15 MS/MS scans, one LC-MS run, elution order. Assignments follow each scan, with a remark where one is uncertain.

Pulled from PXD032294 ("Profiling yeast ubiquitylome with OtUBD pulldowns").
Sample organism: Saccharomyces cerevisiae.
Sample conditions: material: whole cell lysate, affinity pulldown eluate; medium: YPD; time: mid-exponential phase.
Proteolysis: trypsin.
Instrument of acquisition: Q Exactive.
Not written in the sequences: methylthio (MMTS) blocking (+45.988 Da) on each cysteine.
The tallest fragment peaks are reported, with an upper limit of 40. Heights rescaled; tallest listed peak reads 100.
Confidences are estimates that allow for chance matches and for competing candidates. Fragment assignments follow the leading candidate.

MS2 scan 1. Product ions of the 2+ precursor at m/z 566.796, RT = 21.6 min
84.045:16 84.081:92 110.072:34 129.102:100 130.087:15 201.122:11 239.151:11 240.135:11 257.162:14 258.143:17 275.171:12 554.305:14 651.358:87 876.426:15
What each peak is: y2 +QK (275.171); y7 (876.426); b2 +KQ (257.162); y1-H2O (129.102); y1-NH3 (130.087); y2-NH3 (258.143); b2-H2O (239.151); b2-NH3 (240.135); Imm-E-H2O (84.045); Imm-K-NH3 (84.081)
Candidate: KQELTEEQK (0.90)
Formula: C47H81N13O19; From protein: Plasma membrane iron permease (FTR1, P40088); Species: Saccharomyces cerevisiae; Order not fixed by the main ion series: K1-Q2, E3-E7, Q8-K9

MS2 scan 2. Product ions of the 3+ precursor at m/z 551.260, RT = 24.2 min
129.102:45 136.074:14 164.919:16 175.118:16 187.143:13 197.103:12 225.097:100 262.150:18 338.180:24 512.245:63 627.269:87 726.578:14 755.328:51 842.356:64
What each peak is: y1 +R (175.118); y2 +S (262.150); y4 +SY (512.245); y5 +D (627.269); y6 +Q (755.328); y7 +S (842.356); b2 +SH (225.097); b3 +I (338.180); a2 (197.103); Imm-Y (136.074)
Candidate: SHIKDTQSQDSYSR (0.99)
Formula: C67H106N22O27; From protein: DNA repair and recombination protein RDH54 (RDH54, P38086); Species: Saccharomyces cerevisiae; Order not fixed by the main ion series: S1-H2, K4-Q7, S11-Y12

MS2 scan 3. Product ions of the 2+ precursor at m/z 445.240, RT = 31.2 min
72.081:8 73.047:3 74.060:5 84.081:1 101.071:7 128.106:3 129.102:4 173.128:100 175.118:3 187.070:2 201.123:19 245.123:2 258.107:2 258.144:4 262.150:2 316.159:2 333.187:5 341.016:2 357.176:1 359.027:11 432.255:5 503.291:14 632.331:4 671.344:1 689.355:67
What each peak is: y1 +R (175.118); y2 +S (262.150); y3 +A (333.187); y4 +V (432.255); y5 +A (503.291); y6 +E (632.331); y7 +G (689.355); b2 +TV (201.123); b3 +G (258.144); y2-NH3 (245.123); y3-NH3 (316.159); y7-H2O (671.344); a1 (74.060); a2 (173.128); GE internal (187.070); GEA internal (258.107); VGEA internal (357.176); Imm-V (72.081)
Candidate: TVGEAVASR (0.99)
Formula: C36H64N12O14; From protein: Glycine--tRNA ligase 1, mitochondrial (GRS1, P38088); Species: Saccharomyces cerevisiae; Order not fixed by the main ion series: T1-V2

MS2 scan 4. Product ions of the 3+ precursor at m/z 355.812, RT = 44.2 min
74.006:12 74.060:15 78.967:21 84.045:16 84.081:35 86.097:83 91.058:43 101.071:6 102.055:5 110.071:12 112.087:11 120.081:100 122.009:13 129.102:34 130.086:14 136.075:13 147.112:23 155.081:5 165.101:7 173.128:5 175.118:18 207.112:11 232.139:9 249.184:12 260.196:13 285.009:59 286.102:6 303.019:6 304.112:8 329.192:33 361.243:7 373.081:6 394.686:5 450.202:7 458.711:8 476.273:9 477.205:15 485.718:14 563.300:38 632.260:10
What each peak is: y1 +R (175.118); y2 +G (232.139); y3 +P (329.192); y3++ (165.101); y6 +PGC (632.260); y7++ +R (394.686); y8++ +Q (458.711); y8-NH3++ (450.202); a1 (122.009); Imm-Q-NH3 (84.045); Imm-Q (101.071); Imm-R-NH3 (112.087)
Candidate: CQRPGCPGR (0.90)
Formula: C39H68N16O11S4; From protein: Eukaryotic translation initiation factor 2 subunit gamma (GCD11, P32481); Species: Saccharomyces cerevisiae; Order not fixed by the main ion series: P4-C6

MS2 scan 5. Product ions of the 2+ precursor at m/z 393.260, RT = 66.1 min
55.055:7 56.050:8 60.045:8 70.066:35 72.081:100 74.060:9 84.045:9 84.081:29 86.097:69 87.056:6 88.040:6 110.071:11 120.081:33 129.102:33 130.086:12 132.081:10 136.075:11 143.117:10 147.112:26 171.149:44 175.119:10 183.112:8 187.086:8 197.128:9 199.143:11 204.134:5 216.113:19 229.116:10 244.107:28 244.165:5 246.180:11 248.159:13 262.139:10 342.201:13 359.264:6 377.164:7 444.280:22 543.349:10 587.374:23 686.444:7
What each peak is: y1 +K (147.112); y2 +V (246.180); y3 +I (359.264); y5 +VE (587.374); y6 +V (686.444); b2 +VV (199.143); y1-H2O (129.102); y1-NH3 (130.086); a2 (171.149); VE internal (229.116); VEI internal (342.201); Imm-V (72.081); Imm-E-H2O (84.045); Imm-K-NH3 (84.081); Imm-L/I (86.097)
Candidate: VVVEIVK (0.99)
Formula: C37H68N8O10; From protein: Vacuolar ATPase assembly protein VMA22 (VMA22, P38784); Species: Saccharomyces cerevisiae; Order not fixed by the main ion series: V3-E4

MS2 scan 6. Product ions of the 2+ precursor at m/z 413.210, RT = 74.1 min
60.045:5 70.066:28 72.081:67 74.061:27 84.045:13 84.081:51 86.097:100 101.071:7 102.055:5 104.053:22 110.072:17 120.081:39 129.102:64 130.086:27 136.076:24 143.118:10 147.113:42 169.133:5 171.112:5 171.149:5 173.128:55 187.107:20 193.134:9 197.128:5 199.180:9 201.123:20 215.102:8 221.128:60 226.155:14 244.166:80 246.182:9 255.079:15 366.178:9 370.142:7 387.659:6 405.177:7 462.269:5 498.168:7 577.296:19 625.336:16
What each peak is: y1 +K (147.113); y2 +P (244.166); y4 +AF (462.269); y5 +D (577.296); y1-H2O (129.102); y1-NH3 (130.086); y2-H2O (226.155); a1 (74.061); a2 (221.128); Imm-P (70.066); Imm-K-NH3 (84.081); Imm-F (120.081)
Candidate: TFDAFPK (0.99)
Formula: C40H56N8O11; From protein: ER-derived vesicles protein ERV41 (ERV41, Q04651); Species: Saccharomyces cerevisiae; Order not fixed by the main ion series: T1-F2, A4-F5

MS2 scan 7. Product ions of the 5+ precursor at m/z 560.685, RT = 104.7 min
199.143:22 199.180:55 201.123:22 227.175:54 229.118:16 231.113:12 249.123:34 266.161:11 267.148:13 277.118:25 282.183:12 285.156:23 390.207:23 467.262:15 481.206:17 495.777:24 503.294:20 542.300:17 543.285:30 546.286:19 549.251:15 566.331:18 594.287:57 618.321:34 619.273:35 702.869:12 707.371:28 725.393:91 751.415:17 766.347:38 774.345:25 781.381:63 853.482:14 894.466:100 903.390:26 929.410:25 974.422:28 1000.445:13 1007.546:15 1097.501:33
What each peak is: y6 (725.393); y7 +K (853.482); y8++ +H (495.777); y12++ (702.869); b2 +VV (199.143)
Candidate: VVEFFEVKNDSTDLADHKPENPIR (0.60)

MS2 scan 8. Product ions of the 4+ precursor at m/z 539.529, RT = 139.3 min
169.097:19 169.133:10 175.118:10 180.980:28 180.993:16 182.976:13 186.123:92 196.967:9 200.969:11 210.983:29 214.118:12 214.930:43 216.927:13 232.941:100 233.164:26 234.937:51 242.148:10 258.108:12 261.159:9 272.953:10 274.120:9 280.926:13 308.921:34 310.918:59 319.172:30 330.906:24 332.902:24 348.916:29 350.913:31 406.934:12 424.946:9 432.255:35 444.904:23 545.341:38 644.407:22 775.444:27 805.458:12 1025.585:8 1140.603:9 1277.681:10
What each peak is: y1 +R (175.118); y3 +GS (319.172); y4 +L (432.255); y5 +L (545.341); y6 +V (644.407); y7 +M (775.444); y9 +HL (1025.585); y11 +HD (1277.681); b2 +NV (214.118); a2 (186.123)
Candidate: NVYSATELHDHLMVLLGSR (0.99)
Formula: C94H151N27O29S; From protein: U3 small nucleolar RNA-associated protein 20 (UTP20, P35194); Species: Saccharomyces cerevisiae; Order not fixed by the main ion series: N1-V2, Y3-L8, H9-D10, H11-L12, G17-S18

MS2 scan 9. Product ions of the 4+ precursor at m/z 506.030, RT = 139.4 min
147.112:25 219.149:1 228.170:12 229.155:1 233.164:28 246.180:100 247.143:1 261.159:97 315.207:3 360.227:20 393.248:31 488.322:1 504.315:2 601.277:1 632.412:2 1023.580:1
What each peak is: y1 +K (147.112); y4 +PLF (504.315); y5 +K (632.412); y8 +DYI (1023.580)
Candidate: ANVKDEEIVDYIKPLFK (0.90)
Formula: C94H149N21O28; From protein: Sulfite reductase [NADPH] subunit beta (MET5, P47169); Species: Saccharomyces cerevisiae; Order not fixed by the main ion series: A1-V9, D10-I12, P14-F16

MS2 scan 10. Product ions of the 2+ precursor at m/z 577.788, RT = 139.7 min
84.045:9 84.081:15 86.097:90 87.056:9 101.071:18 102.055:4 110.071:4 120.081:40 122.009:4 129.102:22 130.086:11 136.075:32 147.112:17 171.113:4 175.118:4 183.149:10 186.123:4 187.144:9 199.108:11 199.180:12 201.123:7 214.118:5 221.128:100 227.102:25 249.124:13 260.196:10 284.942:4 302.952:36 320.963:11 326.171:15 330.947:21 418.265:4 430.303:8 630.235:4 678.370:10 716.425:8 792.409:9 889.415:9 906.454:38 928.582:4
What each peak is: y1 +K (147.112); y2 +L (260.196); y4 +GL (430.303); y6 +VC (678.370); y7 +N (792.409); y8 +N (906.454); b2 +TF (249.124); y1-H2O (129.102); y1-NH3 (130.086); a2 (221.128); GL internal (171.113); NV-CO internal (186.123); NV internal (214.118); Imm-K-NH3 (84.081); Imm-L/I (86.097); Imm-N (87.056); Imm-F (120.081)
Candidate: TFNNVCGLLK (0.99)
Formula: C50H83N13O14S2; From protein: Ribosomal RNA-processing protein 12 (RRP12, Q12754); Species: Saccharomyces cerevisiae; Order not fixed by the main ion series: T1-F2, V5-C6, G7-L8

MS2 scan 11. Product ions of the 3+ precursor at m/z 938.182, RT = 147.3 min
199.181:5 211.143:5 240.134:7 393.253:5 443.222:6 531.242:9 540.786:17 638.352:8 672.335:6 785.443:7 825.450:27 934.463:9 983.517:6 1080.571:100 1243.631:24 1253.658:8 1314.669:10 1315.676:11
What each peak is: y7 (825.450); y9 +SA (983.517); y10 +P (1080.571); y10++ (540.786); y11 +Y (1243.631); y12 +A (1314.669); b14++ (785.443); b2-H2O (240.134); PI internal (211.143); SIQN internal (443.222); y12 isotope (1315.676)
Candidate: EKKPIVSIQNLTFAYPSAPTAFVYK (0.60)

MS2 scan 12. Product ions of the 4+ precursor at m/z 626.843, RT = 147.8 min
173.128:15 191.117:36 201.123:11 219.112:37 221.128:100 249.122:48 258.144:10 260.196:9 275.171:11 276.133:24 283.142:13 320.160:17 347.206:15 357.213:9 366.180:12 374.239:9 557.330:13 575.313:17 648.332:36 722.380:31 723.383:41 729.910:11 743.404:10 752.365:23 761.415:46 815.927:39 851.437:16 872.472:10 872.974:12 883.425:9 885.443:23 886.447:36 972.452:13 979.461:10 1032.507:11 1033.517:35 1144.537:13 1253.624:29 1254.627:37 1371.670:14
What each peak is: y2 +IK (260.196); y3 +N (374.239); y12++ (729.910); y14++ +GD (815.927); y15++ +I (872.472); b6 (648.332); b7 +L (761.415); y3-NH3 (357.213); b7-H2O (743.404); y15++ isotope (872.974)
Candidate: GFKDSLLIGDQTRPDIFNLNIK (0.90)
Formula: C113H182N30O34; From protein: 5-oxoprolinase (OXP1, P28273); Species: Saccharomyces cerevisiae; Order not fixed by the main ion series: G1-L6, G9-D10, Q11-L19, I21-K22
Likely interfering peptide: AFFYFAELSR, 2+, precursor 625.81. Ions: b2 (219.112); b3 (366.180); y5 (575.313); y6 (722.380); y7 (885.443); y8 (1032.507)

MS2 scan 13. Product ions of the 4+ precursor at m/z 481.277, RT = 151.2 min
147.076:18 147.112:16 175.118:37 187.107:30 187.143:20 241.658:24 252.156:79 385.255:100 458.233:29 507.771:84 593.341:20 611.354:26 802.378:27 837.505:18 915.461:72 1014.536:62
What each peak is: y1 +R (175.118); y3 +PL (385.255); y4++ +P (241.658); y5 +E (611.354); b7 (802.378); b8 +L (915.461); b8++ (458.233); b9 +V (1014.536); b9++ (507.771); y5-H2O (593.341)
Candidate: ADDIHHLLVLAIEPPLR (0.90)
Formula: C88H144N24O24; From protein: FACT complex subunit POB3 (POB3, Q04636); Species: Saccharomyces cerevisiae; Order not fixed by the main ion series: A1-L7, L10-I12, P15-L16

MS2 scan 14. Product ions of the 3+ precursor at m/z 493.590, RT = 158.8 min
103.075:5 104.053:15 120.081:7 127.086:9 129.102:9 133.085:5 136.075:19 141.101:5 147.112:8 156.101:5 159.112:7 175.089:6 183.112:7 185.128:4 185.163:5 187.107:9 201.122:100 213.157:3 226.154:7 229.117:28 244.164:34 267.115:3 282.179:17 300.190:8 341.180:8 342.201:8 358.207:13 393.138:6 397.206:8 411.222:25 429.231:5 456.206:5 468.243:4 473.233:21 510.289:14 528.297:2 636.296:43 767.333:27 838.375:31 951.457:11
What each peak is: y1 +K (147.112); y2 +P (244.164); y3 +N (358.207); y4 +D (473.233); y5 +Y (636.296); y6 +M (767.333); y7 +A (838.375); y8 +L (951.457); b2 +DI (229.117); b3 +L (342.201); b4 +S (429.231); b5 +V (528.297); y1-H2O (129.102); y2-H2O (226.154); y3-NH3 (341.180); y4-NH3 (456.206); b4-H2O (411.222); b5-H2O (510.289); a2 (201.122); SV-CO internal (159.112); LA internal (185.128); VL-CO internal (185.163); SV internal (187.107); VL internal (213.157); LSV-H2O internal (282.179); LSV internal (300.190); YDN internal (393.138); Imm-M (104.053); Imm-Y (136.075)
Candidate: DILSVLAMYDNPK (0.99)
Formula: C66H107N15O21S; From protein: Uncharacterized protein YMR160W (YMR160W, Q03823); Species: Saccharomyces cerevisiae; Order not fixed by the main ion series: D1-I2

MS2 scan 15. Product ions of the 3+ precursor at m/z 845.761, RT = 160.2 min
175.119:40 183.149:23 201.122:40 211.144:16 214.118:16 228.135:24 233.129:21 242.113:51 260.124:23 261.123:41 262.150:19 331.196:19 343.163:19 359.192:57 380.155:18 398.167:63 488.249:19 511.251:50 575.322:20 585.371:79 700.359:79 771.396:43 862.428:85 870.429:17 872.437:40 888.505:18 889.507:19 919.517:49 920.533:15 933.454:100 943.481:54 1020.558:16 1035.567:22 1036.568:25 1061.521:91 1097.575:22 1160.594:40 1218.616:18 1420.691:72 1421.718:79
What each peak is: y1 +R (175.119); y2 +S (262.150); y5 +PII (585.371); y7 +CQ (862.428); y8 +A (933.454); y9 +Q (1061.521); y10 +V (1160.594); b3 +TSA (260.124); b4 +V (359.192); b3-H2O (242.113); a4 (331.196); LP-CO internal (183.149); IS internal (201.122); LP internal (211.144); VQ internal (228.135); PY-CO internal (233.129); PY internal (261.123); PGGAD internal (398.167); PYVQ internal (488.249); PGGADL internal (511.251)
Candidate: TSAVVFPGGADLPYVQACQPIISR (0.90)
Formula: C113H179N29O33S2; From protein: Biotin--protein ligase (BPL1, P48445); Species: Saccharomyces cerevisiae; Order not fixed by the main ion series: T1-A3, V5-Y14, C18-Q19, P20-I22